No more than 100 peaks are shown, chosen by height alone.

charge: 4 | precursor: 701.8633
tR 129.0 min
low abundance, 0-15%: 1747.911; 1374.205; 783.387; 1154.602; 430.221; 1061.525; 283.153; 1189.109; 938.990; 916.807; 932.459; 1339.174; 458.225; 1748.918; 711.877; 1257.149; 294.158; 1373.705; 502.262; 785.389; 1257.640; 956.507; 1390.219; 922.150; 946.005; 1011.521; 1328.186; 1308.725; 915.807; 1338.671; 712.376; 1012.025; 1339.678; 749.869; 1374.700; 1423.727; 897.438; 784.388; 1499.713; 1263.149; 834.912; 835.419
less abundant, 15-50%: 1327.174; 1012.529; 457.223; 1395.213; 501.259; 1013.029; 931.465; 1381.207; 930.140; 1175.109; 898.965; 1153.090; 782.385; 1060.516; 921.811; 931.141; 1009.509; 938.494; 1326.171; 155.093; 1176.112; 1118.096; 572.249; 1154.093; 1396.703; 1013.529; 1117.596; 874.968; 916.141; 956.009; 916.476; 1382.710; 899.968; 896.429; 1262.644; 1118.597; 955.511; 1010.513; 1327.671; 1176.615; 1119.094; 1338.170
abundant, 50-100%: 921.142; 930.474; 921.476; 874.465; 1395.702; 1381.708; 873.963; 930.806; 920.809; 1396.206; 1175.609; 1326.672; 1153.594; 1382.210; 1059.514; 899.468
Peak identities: 294.158 z2 +YK; 457.223 z3 +Y; 572.249 z4 +D; 782.385 z6 +LP; 896.429 z7 +N; 1009.509 z8 +L; 711.877 z12 2+; 873.963 z15 2+ +QPV; 1153.090 z19 2+; 1326.171 z22 2+ +QFA; 155.093 c1 +H; 283.153 c2 +Q; 430.221 c3 +F; 501.259 c4 +A; 1059.514 c8; 749.869 c12 2+; 785.389 c13 2+ +A; 834.912 c14 2+ +V; 898.965 c15 2+ +K; 955.511 c16 2+ +L; 1012.529 c17 2+ +N; 1117.596 c19 2+ +LP; 1175.109 c20 2+ +D; 1338.170 c22 2+ +YY; 458.225 z3+H; 783.387 z6+H; 897.438 z7+H; 1010.513 z8+H; 1308.725 z11+H; 502.262 c4 iso1; 712.376 z12 2+ iso1; 784.388 z6+H iso1; 835.419 c14 2+ iso1; 874.465 z15 2+ iso1; 874.968 z15 2+ iso2; 899.468 c15 2+ iso1; 899.968 c15 2+ iso2; 956.009 c16 2+ iso1; 956.507 c16 2+ iso2; 1011.521 z8+H iso1; 1013.029 c17 2+ iso1; 1013.529 c17 2+ iso2; 1060.516 c8 iso1; 1061.525 c8 iso2; 1118.096 c19 2+ iso1; 1118.597 c19 2+ iso2; 1119.094 c19 2+ iso3; 1153.594 z19 2+ iso1; 1154.093 z19 2+ iso2; 1154.602 z19 2+ iso3; 1175.609 c20 2+ iso1; 1176.112 c20 2+ iso2; 1176.615 c20 2+ iso3; 1326.672 z22 2+ iso1; 1327.174 z22 2+ iso2; 1327.671 z22 2+ iso3; 1338.671 c22 2+ iso1; 1339.174 c22 2+ iso2; 1339.678 c22 2+ iso3
Best hit: HQFAWPFQQPVDAVKLNLPDYYK (99%)
PTMs: none
Formula: C135H190N32O34
Calculated monoisotopic mass: 2803.4122 Da
Precursor error: +4.2 ppm
Matched intensity: 56%
Stretches of unproven order: W5-Q8, Q9-V11, L18-P19

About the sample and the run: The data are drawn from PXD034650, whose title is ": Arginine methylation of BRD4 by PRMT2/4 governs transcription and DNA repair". Sample from Homo sapiens. Conditions of this sample: strain: HEK293T; material: Myc-BRD4 immunoprecipitate gel band; genotype: overexpression of Myc-BRD4. Digest: trypsin. MS instrument: Orbitrap Fusion Lumos | fragmentation: ETD.